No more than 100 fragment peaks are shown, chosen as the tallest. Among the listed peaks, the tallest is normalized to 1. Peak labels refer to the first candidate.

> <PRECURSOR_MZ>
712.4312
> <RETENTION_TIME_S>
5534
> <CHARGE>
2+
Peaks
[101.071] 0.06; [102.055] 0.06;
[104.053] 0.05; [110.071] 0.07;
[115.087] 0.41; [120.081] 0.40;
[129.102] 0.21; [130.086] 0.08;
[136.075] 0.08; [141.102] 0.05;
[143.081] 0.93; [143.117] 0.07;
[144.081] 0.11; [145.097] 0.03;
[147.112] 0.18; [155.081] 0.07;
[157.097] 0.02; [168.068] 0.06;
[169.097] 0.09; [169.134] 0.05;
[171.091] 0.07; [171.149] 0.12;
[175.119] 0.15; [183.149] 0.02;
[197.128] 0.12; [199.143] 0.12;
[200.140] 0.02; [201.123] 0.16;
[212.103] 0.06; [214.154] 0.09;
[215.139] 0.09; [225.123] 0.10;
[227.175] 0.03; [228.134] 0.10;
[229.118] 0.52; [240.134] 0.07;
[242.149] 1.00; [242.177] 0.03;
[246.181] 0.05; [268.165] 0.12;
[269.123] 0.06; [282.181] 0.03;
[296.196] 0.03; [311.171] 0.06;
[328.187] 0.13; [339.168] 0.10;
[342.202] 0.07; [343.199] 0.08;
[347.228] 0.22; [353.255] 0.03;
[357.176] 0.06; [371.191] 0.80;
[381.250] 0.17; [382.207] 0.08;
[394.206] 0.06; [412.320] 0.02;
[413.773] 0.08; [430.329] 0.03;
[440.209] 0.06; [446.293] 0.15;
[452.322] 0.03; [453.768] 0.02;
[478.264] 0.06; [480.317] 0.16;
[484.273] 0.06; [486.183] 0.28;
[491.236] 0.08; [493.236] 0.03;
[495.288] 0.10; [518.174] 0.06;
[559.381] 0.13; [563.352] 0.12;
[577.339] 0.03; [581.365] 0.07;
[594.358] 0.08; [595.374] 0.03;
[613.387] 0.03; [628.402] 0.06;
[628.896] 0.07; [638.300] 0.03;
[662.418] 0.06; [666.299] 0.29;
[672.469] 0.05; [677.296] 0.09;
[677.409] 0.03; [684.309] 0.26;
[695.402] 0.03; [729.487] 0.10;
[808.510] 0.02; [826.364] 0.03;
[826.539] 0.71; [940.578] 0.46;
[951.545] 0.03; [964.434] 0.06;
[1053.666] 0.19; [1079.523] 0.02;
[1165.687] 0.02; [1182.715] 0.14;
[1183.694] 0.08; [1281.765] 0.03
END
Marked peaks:
102.055 → E immonium
115.087 → a1
129.102 → y1-18
130.086 → y1-17
143.081 → b1
147.112 → y1
155.081 → internal PG
200.140 → internal IN-28
201.123 → internal VT
212.103 → internal NP
214.154 → a2
227.175 → internal LL
228.134 → internal IN
229.118 → internal VE
242.149 → b2
246.181 → y2
268.165 → internal PGL
269.123 → internal NPG
339.168 → internal EIN-18
342.202 → internal VEI
343.199 → a3
347.228 → y3
357.176 → internal EIN
371.191 → b3
381.250 → internal PGLL
382.207 → internal INPG
413.773 → y8^2
446.293 → y4
480.317 → internal PGLLV
484.273 → b4
559.381 → y5
581.365 → internal PGLLVT
672.469 → y6
729.487 → y7
826.539 → y8
940.578 → y9
1053.666 → y10
1165.687 → y11-17
1182.715 → y11
1281.765 → y12
Peptide call: [Carbamyl]-VVEINPGLLVTVK
Confidence: 99%
Bonds covered: 12 of 12; Source protein: Peroxisomal sarcosine oxidase (PIPOX, Q9P0Z9); Observed mass: 1422.848 Da

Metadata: This sample is of Homo sapiens origin. Experimental condition: material: liver tissue; method: LC-MS/MS, Q Exactive HF. Protein digestion was performed with trypsin. Fragmentation type: HCD.